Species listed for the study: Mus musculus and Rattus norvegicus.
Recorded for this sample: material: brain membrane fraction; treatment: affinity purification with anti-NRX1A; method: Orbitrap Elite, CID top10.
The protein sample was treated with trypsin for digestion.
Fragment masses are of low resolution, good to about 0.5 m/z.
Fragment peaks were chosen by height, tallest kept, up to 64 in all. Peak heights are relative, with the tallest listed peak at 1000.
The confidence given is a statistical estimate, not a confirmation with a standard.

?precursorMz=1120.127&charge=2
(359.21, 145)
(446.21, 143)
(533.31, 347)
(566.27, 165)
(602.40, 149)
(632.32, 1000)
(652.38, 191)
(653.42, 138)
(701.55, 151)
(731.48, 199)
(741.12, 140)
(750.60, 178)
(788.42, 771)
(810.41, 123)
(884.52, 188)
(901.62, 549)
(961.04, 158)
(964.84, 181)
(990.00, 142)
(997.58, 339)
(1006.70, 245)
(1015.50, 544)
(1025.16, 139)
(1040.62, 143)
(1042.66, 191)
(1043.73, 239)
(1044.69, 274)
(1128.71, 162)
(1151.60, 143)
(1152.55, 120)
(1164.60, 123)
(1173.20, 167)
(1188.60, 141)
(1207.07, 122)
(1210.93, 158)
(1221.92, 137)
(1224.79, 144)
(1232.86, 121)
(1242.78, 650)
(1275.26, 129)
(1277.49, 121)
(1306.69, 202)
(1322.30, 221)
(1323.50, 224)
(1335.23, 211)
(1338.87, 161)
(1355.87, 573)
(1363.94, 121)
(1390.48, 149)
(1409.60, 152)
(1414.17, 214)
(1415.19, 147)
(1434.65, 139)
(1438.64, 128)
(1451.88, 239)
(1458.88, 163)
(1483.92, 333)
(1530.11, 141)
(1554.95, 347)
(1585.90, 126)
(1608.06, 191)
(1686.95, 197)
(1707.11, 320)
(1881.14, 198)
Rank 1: ALAGATSLAQLNLNLGVVSSPSR (99%)
Monoisotopic mass: 2238.2332 Da
Intensity explained: 52%
Bonds covered: 13 of 22
Order not fixed by the main ion series: A1-L8, P21-R23
Annotated peaks: 359.21 y3, 446.21 y4, 533.31 y5, 632.32 y6, 731.48 y7, 788.42 y8, 901.62 y9, 1015.50 y10, 1128.71 y11, 1242.78 y12, 1355.87 y13, 1483.92 y14, 1554.95 y15, 884.52 b10, 997.58 b11, 1224.79 b13, 1338.87 b14, 1451.88 b15, 1608.06 b17, 1707.11 b18, 1881.14 b20